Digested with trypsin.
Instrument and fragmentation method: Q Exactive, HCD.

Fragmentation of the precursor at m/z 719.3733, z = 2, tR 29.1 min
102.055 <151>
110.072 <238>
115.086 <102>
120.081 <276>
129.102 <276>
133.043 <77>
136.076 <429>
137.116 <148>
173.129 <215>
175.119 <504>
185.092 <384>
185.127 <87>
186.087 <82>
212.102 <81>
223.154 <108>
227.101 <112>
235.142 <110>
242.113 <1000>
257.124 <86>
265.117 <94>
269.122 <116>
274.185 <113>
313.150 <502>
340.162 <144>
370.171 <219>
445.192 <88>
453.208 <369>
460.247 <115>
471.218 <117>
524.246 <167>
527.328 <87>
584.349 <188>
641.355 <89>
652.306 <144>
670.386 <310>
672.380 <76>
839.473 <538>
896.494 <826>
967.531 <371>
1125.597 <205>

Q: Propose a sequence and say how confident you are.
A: (+42.01)-AAGAGTAGPASGPGVVR (prob. 99%)

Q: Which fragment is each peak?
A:
| m/z | ion |
|---|---|
| 175.119 | y1 |
| 185.092 | b2 |
| 186.087 | int(GAG) |
| 212.102 | int(GPG) |
| 242.113 | b3 |
| 257.124 | int(AGAG) |
| 274.185 | y2 |
| 313.150 | b4 |
| 370.171 | b5 |
| 453.208 | b6-18 |
| 471.218 | b6 |
| 524.246 | b7-18 |
| 527.328 | y5 |
| 584.349 | y6 |
| 839.473 | y9 |
| 896.494 | y10 |
| 967.531 | y11 |
| 1125.597 | y13 |

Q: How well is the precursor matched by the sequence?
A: With a calculated m/z of 719.3759, the error comes to -3.6 ppm.

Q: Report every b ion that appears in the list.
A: b2, b3, b4, b5 and b6.

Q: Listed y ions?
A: y1, y2, y5, y6, y9, y10, y11 and y13.

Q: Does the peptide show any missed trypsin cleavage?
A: Zero.